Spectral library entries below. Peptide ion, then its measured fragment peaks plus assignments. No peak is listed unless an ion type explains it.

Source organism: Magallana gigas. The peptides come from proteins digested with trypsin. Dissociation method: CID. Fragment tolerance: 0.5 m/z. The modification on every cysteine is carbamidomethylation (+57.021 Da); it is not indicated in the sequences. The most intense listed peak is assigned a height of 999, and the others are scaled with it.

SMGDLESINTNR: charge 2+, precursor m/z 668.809
(390.3 109) = y3
(391.2 120) = b4
(486.2 185) = b5-H2O or y4-H2O
(504.2 779) = y4 or b5
(559.8 137) = y10^2
(615.2 220) = b6-H2O
(616.3 92) = b6-H2O 13C
(617.3 259) = y5
(618.4 65) = y5 13C
(633.3 364) = b6
(634.2 88) = b6 13C
(659.6 999) = prec-H2O^2
(704.4 947) = y6
(705.4 225) = y6 13C
(720.3 91) = b7
(815.4 221) = y7-H2O or b8-H2O
(833.4 827) = y7
(834.4 247) = y7 13C
(946.5 224) = y8
(1118.5 315) = y10
(1119.5 141) = y10 13C
Estimated confidence: very strong, 99%

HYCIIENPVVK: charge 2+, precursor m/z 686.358
(273.2 140) = a2
(301.2 399) = b2
(442.3 156) = y4
(461.2 71) = b3
(536.4 124) = y9^2
(546.2 55) = a4
(556.3 235) = y5
(557.3 65) = y5 13C
(574.2 157) = b4
(617.7 79) = y10^2
(668.3 367) = y6-NH3
(677.0 900) = prec-H2O^2
(798.2 440) = y7 or b6-H2O
(816.3 183) = b6
(817.3 68) = b6 13C
(911.5 333) = y8
(912.5 136) = y8 13C
(930.3 307) = b7
(931.4 125) = b7 13C
(1071.5 999) = y9
(1072.5 505) = y9 13C
(1126.5 176) = b9
(1127.4 61) = b9 13C
(1225.6 113) = b10
(1234.6 241) = y10
(1235.6 123) = y10 13C
Estimated confidence: very strong, 99%